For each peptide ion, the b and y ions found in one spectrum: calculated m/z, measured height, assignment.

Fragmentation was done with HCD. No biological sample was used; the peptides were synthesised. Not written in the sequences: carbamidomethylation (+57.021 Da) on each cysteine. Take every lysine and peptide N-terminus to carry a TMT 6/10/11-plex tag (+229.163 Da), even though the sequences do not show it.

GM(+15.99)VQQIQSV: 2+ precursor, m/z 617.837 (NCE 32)
118.086 10 y1
205.118 24 y2
333.177 12 y3
434.227 18 b2
533.295 34 b3
661.354 52 b4
789.413 100 b5
902.497 45 b6
1030.555 9 b7

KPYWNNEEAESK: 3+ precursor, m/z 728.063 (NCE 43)
294.218 36 b1^2
342.744 11 b2^2
376.276 45 y1
424.276 50 b3^2
463.308 92 y2
517.315 29 b4^2
574.337 67 b5^2
587.428 100 b1
592.350 48 y3
631.358 36 b6^2
663.387 59 y4
684.481 3 b2
695.880 22 b7^2
760.401 11 b8^2
792.430 33 y5
795.919 4 b9^2
847.544 15 b3
860.441 3 b10^2
921.473 13 y6
1033.624 3 b4
1035.516 10 y7
1147.666 6 b5
1149.558 5 y8
1335.638 3 y9
1595.754 5 y11

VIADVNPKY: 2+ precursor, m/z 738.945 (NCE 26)
329.239 67 b1
442.323 44 b2
513.360 24 b3
539.339 3 y2
628.387 100 b4
636.392 98 y3
648.408 86 b8^2
727.455 43 b5
750.435 53 y4
841.498 70 b6
849.503 76 y5
938.551 3 b7
964.530 32 y6
1035.567 58 y7
1148.651 81 y8

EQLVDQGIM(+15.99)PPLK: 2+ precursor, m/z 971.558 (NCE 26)
359.213 10 b1
376.276 20 y1
487.271 12 b2
489.360 2 y2
586.413 7 y3
600.355 18 b3
683.465 100 y4
699.424 25 b4
814.451 52 b5
830.501 16 y5
942.509 17 b6
999.531 11 b7
1000.606 11 y7
1112.615 27 b8
1128.665 18 y8
1243.692 12 y9
1259.650 39 b9
1342.760 5 y10
1455.844 3 y11
1566.840 4 b12
1583.903 2 y12

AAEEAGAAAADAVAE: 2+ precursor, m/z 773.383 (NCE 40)
148.060 12 y1
219.098 14 y2
301.207 8 b1
372.244 9 b2
501.287 14 b3
630.330 32 b4
701.367 23 b5
758.388 100 b6
829.425 70 b7
900.462 32 b8
971.500 9 b9
1042.537 2 b10
1157.564 8 b11
1228.601 2 b12

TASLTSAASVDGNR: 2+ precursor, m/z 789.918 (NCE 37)
175.119 21 y1
289.162 2 y2
331.218 20 b1
346.183 100 y3
402.255 14 b2
461.210 4 y4
489.287 23 b3
560.279 2 y5
602.371 13 b4
647.311 3 y6
703.419 11 b5
718.348 4 y7
789.385 6 y8
861.488 9 b7
876.417 6 y9
932.525 8 b8
977.465 8 y10
1019.557 5 b9
1090.549 4 y11
1177.581 6 y12
1233.652 8 b11
1248.618 8 y13

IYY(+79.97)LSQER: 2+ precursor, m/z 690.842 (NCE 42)
175.119 100 y1
304.162 18 y2
343.254 68 b1
432.220 11 y3
506.318 63 b2
519.252 16 y4
632.336 9 y5
749.347 54 b3
862.431 15 b4
875.366 4 y6
949.463 7 b5
1038.429 16 y7
1206.565 13 b7

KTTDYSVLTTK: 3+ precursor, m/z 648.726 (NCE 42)
294.218 4 b1^2
344.742 4 b2^2
376.276 28 y1
395.265 4 b3^2
395.765 2 y5^2
452.779 100 b4^2
477.323 28 y2
520.813 5 y7^2
534.310 18 b5^2
577.827 34 b6^2
587.428 5 b1
627.361 8 b7^2
683.903 2 b8^2
688.476 1 b2
691.455 16 y4
790.524 3 y5
877.556 3 y6
904.550 8 b4
1040.619 3 y7
1067.614 2 b5
1154.646 4 b6
1155.646 4 y8
1253.714 1 b7